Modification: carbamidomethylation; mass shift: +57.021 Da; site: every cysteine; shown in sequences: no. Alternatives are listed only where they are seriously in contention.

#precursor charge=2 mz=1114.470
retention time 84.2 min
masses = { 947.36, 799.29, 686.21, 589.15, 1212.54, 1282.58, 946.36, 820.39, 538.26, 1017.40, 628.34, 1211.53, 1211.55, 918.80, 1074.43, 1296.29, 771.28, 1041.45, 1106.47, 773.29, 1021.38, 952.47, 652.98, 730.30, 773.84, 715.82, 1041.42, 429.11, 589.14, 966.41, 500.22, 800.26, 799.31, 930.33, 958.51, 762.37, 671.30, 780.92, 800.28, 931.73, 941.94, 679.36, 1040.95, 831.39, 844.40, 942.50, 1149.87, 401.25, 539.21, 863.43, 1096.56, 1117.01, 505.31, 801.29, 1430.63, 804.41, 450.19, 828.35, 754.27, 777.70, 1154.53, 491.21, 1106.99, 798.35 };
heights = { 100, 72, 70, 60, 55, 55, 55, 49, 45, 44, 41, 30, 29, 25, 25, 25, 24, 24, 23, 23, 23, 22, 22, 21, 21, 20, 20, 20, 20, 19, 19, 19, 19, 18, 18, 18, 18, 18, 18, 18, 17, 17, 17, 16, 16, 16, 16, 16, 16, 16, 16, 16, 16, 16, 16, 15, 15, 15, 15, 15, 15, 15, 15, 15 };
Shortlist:
#1 CSEDN[Ammonia-loss]PLFAGIDCEVFESR - very low, 35%
Fragment assignments: 538.26 y4, 589.15 b5, 686.21 b6, 799.29 b7, 820.39 y14++, 946.36 b8, 1017.40 b9, 1041.42 y8, 1074.43 b10, 1154.53 y9, 1211.53 y10, 1282.58 y11

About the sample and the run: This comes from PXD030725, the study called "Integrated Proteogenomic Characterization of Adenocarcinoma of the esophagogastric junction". The sample derives from Homo sapiens. Proteins were proteolysed with trypsin. Note that the instrument was autoflex.